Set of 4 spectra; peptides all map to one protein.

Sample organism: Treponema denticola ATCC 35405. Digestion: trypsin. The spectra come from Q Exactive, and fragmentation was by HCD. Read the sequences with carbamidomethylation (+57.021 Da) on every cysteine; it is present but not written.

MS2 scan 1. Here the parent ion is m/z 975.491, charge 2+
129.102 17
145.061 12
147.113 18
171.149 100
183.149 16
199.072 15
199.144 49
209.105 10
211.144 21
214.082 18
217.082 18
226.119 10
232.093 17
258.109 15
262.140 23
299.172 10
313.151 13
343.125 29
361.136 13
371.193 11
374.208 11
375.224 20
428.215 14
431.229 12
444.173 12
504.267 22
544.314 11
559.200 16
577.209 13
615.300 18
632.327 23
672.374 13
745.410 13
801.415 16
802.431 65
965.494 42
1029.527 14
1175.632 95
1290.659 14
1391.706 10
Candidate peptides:
#1 VVSGSETDPLYGLQELDK [almost certain]
Peak annotations:
129.102 17 y1-18
145.061 12 int(SG)
147.113 18 y1
171.149 100 a2
183.149 16 int(PL-28)
199.072 15 int(SE-18)
199.144 49 b2
209.105 10 none
211.144 21 int(PL)
214.082 18 int(SGS-18)
217.082 18 int(SE)
226.119 10 none
232.093 17 int(SGS)
258.109 15 int(QE)
262.140 23 y2
299.172 10 int(GLQ)
313.151 13 none
343.125 29 none
361.136 13 int(SGSE)
371.193 11 int(LQE)
374.208 11 int(PLY)
375.224 20 y3
428.215 14 int(GLQE)
431.229 12 int(PLYG)
444.173 12 none
504.267 22 y4
544.314 11 int(PLYGL)
559.200 16 none
577.209 13 none
615.300 18 y5-17
632.327 23 y5
672.374 13 int(PLYGLQ)
745.410 13 y6
801.415 16 none
802.431 65 y7
965.494 42 y8
1029.527 14 none
1175.632 95 y10
1290.659 14 y11
1391.706 10 y12

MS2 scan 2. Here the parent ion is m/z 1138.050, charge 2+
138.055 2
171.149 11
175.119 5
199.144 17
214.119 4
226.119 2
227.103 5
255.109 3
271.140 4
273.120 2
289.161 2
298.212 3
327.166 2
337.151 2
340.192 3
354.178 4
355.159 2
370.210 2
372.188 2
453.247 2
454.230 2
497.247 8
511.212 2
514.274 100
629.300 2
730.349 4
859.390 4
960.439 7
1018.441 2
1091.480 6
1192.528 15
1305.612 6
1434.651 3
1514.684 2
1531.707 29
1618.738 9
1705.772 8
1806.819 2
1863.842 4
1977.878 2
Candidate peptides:
#1 VVVNGTSSPEITMTETDPQNR [almost certain]
Peak annotations:
138.055 2 none
171.149 11 a2
175.119 5 y1
199.144 17 b2
214.119 4 int(VN)
226.119 2 int(PQ)
227.103 5 int(PE)
255.109 3 int(NGT-18)
271.140 4 int(VNG)
273.120 2 int(NGT)
289.161 2 y2
298.212 3 b3
327.166 2 none
337.151 2 none
340.192 3 none
354.178 4 none
355.159 2 none
370.210 2 int(VVNG)
372.188 2 int(VNGT)
453.247 2 none
454.230 2 none
497.247 8 y4-17
511.212 2 none
514.274 100 y4
629.300 2 y5
730.349 4 y6
859.390 4 y7
960.439 7 y8
1018.441 2 none
1091.480 6 y9
1192.528 15 y10
1305.612 6 y11
1434.651 3 y12
1514.684 2 y13-17
1531.707 29 y13
1618.738 9 y14
1705.772 8 y15
1806.819 2 y16
1863.842 4 y17
1977.878 2 y18

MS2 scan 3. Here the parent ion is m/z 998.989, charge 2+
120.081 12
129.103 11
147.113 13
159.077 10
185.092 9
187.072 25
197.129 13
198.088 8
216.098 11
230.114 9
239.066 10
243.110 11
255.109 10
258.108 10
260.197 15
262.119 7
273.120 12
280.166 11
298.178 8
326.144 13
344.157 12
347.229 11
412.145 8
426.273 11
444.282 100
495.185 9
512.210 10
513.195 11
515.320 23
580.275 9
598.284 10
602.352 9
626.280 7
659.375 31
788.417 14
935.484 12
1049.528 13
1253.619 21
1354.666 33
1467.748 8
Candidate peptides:
#1 GEAGNTITGFNFEGSAPSLK [almost certain]
Peak annotations:
120.081 12 F immonium
129.103 11 y1-18
147.113 13 y1
159.077 10 a2
185.092 9 int(PS)
187.072 25 b2
197.129 13 none
198.088 8 int(NT-18)
216.098 11 int(NT)
230.114 9 a3
239.066 10 none
243.110 11 int(AGN)
255.109 10 int(GNT-18)
258.108 10 b3
260.197 15 y2
262.119 7 int(FN)
273.120 12 int(GNT)
280.166 11 int(PSL-18)
298.178 8 int(PSL)
326.144 13 none
344.157 12 int(AGNT)
347.229 11 y3
412.145 8 b5-17
426.273 11 y4-18
444.282 100 y4
495.185 9 none
512.210 10 b6-18
513.195 11 b6-17
515.320 23 y5
580.275 9 none
598.284 10 none
602.352 9 y6
626.280 7 b7-17
659.375 31 y7
788.417 14 y8
935.484 12 y9
1049.528 13 y10
1253.619 21 y12
1354.666 33 y13
1467.748 8 y14

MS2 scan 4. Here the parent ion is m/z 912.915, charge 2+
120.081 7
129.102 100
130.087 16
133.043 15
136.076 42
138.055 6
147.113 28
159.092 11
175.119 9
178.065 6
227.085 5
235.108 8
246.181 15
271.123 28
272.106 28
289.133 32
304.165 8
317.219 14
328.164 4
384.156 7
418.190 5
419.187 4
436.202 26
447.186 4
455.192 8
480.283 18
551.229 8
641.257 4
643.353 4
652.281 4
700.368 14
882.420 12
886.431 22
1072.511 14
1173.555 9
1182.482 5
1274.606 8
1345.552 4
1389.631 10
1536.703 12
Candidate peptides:
#1 CKFDTTWGEGYYAVK [almost certain]
Peak annotations:
120.081 7 F immonium
129.102 100 y1-18
130.087 16 y1-17
133.043 15 a1
136.076 42 Y immonium
138.055 6 none
147.113 28 y1
159.092 11 W immonium
175.119 9 none
178.065 6 none
227.085 5 none
235.108 8 int(YA)
246.181 15 y2
271.123 28 b2-18
272.106 28 b2-17
289.133 32 b2
304.165 8 none
317.219 14 y3
328.164 4 none
384.156 7 int(GYY)
418.190 5 b3-18
419.187 4 none
436.202 26 b3
447.186 4 none
455.192 8 int(GYYA)
480.283 18 y4
551.229 8 b4
641.257 4 none
643.353 4 none
652.281 4 b5
700.368 14 y6
882.420 12 none
886.431 22 y8
1072.511 14 y9
1173.555 9 y10
1182.482 5 b10
1274.606 8 y11
1345.552 4 b11
1389.631 10 y12
1536.703 12 y13

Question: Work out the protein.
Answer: Uncharacterized protein (TDE_2708, Q73J68).